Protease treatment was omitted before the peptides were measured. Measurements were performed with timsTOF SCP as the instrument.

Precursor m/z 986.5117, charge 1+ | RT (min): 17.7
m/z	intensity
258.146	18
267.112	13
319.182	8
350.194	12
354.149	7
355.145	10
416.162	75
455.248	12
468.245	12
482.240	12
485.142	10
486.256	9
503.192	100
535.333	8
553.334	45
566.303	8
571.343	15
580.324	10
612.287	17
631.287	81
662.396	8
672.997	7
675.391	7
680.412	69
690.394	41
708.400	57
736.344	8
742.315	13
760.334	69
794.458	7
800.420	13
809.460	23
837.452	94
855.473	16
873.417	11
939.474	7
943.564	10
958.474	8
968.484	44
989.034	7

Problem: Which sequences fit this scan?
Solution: LIEKSHEM 99%

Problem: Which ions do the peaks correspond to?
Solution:
416.162 y3
503.192 y4
631.287 y5
760.334 y6
873.417 y7
571.343 b5
708.400 b6
837.452 b7
742.315 y6-H2O
553.334 b5-H2O
690.394 b6-H2O
680.412 a6
809.460 a7
968.484 precursor-H2O
258.146 int. EK
267.112 int. HE
482.240 int. EKSH

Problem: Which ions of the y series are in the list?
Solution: y3, y4, y5, y6 and y7.

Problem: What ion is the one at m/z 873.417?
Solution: mz=873.417; ion=y7; description=the last 7 residues (IEKSHEM), charge 1+